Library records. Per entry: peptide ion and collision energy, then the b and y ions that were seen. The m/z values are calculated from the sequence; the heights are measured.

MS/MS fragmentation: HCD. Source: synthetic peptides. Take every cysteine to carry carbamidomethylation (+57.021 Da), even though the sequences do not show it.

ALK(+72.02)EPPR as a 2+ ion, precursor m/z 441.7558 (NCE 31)
175.119 107 y1
185.128 206 b2
272.172 61 y2
349.695 326 y5(2+)
369.224 999 y3
385.245 248 b3
406.237 113 y6(2+)
498.267 461 y4
514.287 25 b4
698.383 944 y5
811.467 38 y6

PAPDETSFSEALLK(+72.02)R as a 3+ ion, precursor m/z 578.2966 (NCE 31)
169.097 253 b2
175.119 600 y1
244.663 45 y3(2+)
266.150 9 b3
301.205 103 y4(2+)
375.235 537 y2
381.177 83 b4
488.319 999 y3
510.219 202 b5
518.295 33 y8(2+)
601.403 774 y4
611.267 142 b6
672.440 935 y5
698.299 261 b7
782.896 16 y13(2+)
801.483 349 y6
818.415 17 y14(2+)
845.368 98 b8
888.515 482 y7
932.400 41 b9
1035.583 50 y8
1061.442 111 b10
1122.615 20 y9
1132.479 136 b11
1223.663 22 y10
1245.563 25 b12

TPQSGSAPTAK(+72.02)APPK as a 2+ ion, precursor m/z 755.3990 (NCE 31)
147.113 56 y1
199.108 156 b2
244.166 102 y2
327.166 54 b3
341.218 999 y3
412.255 108 y4
414.198 80 b4
441.258 46 y8(2+)
471.220 26 b5
476.777 6 y9(2+)
520.293 4 y10(2+)
549.775 7 b11(2+)
558.252 45 b6
585.293 15 b12(2+)
612.372 25 y5
629.289 55 b7
656.349 72 y13(2+)
682.346 14 b14(2+)
683.409 6 y6
704.875 281 y14(2+)
726.342 9 b8
784.456 32 y7
827.389 10 b9
881.509 260 y8
898.427 24 b10
952.546 105 y9
1039.578 108 y10
1096.600 200 y11
1098.543 11 b11
1169.580 80 b12
1183.632 256 y12
1311.690 83 y13

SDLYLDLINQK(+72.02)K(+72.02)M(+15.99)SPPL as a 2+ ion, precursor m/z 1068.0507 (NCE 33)
203.066 74 b2
229.155 533 y2
316.150 236 b3
326.207 999 y3
413.239 75 y4
479.214 61 b4
592.298 67 b5
707.325 124 b6
820.409 118 b7
1175.594 53 b10

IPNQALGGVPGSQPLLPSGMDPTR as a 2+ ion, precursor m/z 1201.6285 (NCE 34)
175.119 351 y1
211.144 123 b2
325.187 113 b3
373.219 993 y3
453.246 119 b4
524.283 388 b5
850.478 109 b9
860.393 610 y8
1183.614 415 y11
1552.779 999 y15
1765.890 241 y18

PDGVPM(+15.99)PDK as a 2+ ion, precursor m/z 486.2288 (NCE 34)
147.113 999 y1
213.087 387 b2
262.140 80 y2
270.108 208 b3
359.193 125 y3
369.177 265 b4
603.281 145 y5
825.345 54 b8
874.398 60 y8

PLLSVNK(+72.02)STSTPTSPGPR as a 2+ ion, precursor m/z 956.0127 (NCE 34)
175.119 315 y1
211.144 887 b2
272.172 66 y2
324.228 310 b3
411.260 335 b4
426.246 321 y4
513.278 121 y5
624.372 62 b6
711.378 604 y7
812.426 187 y8
824.488 89 b7
899.458 326 y9
1000.506 461 y10
1087.538 988 y11
1287.654 427 y12
1401.697 999 y13
1500.765 277 y14
1587.797 517 y15
1700.881 118 y16